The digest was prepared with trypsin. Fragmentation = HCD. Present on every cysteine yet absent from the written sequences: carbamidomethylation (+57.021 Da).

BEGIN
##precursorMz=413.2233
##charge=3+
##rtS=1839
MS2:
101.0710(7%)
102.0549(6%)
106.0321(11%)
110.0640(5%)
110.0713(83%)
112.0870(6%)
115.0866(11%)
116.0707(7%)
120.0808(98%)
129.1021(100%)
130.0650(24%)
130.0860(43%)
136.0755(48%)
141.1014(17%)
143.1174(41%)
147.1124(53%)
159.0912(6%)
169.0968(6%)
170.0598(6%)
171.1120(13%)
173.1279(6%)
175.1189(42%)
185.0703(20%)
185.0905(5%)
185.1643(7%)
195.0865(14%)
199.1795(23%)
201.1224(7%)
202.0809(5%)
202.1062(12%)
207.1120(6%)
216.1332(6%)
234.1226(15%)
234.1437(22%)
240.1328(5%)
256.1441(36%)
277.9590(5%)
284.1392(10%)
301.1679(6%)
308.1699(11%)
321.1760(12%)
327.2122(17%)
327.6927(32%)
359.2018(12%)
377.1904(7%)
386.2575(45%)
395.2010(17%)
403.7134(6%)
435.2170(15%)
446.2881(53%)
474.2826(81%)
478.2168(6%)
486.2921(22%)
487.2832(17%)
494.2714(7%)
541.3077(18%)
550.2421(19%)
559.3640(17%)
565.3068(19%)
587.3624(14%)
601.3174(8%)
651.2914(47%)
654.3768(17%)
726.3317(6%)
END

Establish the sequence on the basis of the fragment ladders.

Taking the precursor at m/z 413.2233 with its charge of 3+, we get a neutral mass of 1236.648 Da.

The y ladder begins at 19.018 (water plus a proton) and is read from the C-terminus:
y1 147.1124: +128.0946 = K
y2 234.1437: +87.0313 = S
y3 321.1760: +87.0323 = S
y4 435.2170: +114.0410 = N
y5 550.2421: +115.0251 = perhaps D
y6 651.2914: +101.0493 = T
From the last y ion to the whole peptide (MH+): 586.36 = a gap that this step does not resolve

b series read N-terminus first; origin at a proton (1.007):
b ion 327.2122: +326.2049 = a gap that this step does not resolve
b ion 474.2826: +147.0704 = F
b ion 587.3624: +113.0798 = L/I

Partial sequence: [gap 326.2049]FLT[gap 115.0251]NSSK. Each L may be isoleucine.

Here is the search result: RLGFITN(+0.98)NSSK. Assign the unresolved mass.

326.2049 Da is RLG, whose residues add up to 326.207.
115.0251 Da is N(+0.98), whose residues add up to 115.027.
The peptide's calculated mass is 1236.646 Da.

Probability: 0.90
Lower-ranked matches: RLGFITNN(+0.98)SSK, probability 0.05
Peak identities (top candidate):
mz,ion
112.09,immonium R-NH3
120.08,immonium F
129.10,y(1)-H2O
130.09,y(1)-NH3
147.11,y(1)
216.13,y(2)-H2O
234.14,y(2)
321.18,y(3)
327.21,b(3)
435.22,y(4)
446.29,a(4)
474.28,b(4)
550.24,y(5)
587.36,b(5)
651.29,y(6)